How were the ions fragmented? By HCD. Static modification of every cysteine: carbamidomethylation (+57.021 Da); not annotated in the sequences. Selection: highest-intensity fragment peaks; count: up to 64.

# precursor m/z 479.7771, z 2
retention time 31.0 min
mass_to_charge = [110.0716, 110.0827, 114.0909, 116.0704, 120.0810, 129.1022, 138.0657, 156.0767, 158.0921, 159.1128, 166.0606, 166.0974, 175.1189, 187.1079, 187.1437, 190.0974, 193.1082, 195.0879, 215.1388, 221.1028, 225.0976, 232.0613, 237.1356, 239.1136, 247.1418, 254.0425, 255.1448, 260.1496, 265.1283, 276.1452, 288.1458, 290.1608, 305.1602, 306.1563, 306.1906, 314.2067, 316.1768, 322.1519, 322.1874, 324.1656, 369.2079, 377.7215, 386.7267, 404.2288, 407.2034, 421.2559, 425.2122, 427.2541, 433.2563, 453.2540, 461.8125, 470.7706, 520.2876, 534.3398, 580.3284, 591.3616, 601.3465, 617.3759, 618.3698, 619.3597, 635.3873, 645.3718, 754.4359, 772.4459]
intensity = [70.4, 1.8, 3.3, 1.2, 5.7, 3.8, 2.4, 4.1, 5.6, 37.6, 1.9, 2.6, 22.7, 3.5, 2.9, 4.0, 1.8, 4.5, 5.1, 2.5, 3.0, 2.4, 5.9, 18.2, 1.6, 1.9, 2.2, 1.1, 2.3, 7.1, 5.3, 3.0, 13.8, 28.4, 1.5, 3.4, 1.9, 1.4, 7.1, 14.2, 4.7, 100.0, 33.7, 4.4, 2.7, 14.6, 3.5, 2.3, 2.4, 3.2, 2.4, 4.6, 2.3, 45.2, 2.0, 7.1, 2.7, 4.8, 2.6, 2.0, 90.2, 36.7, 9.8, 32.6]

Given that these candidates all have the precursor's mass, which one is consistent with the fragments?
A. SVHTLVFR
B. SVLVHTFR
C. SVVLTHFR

A, sequence SVHTLVFR. How many b and y ions match? 10 for A, 5 for B and 5 for C.

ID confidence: 0.99
Peaks accounted for: 377.72: y6-H2O++ | 635.39: y5 | 110.07: immonium H | 534.34: y4 | 159.11: a2 | 386.73: y6++ | 772.45: y6 | 306.16: b3-H2O | 175.12: y1 | 239.11: internal HT | 421.26: y3 | 324.17: b3 | 305.16: y2-NH3 | 754.44: y6-H2O | 322.19: y2 | 237.14: internal VH | 120.08: immonium F | 158.09: y1-NH3 | 215.14: internal TL | 617.38: y5-H2O | 470.77: parent-H2O++ | 404.23: y3-NH3 | 425.21: b4 | 187.11: b2 | 314.21: internal TLV | 187.14: internal TL-CO | 407.20: b4-H2O | 221.10: internal HT-H2O | 520.29: b5-H2O | 427.25: y7-H2O++ | 619.36: b6-H2O | 247.14: internal VF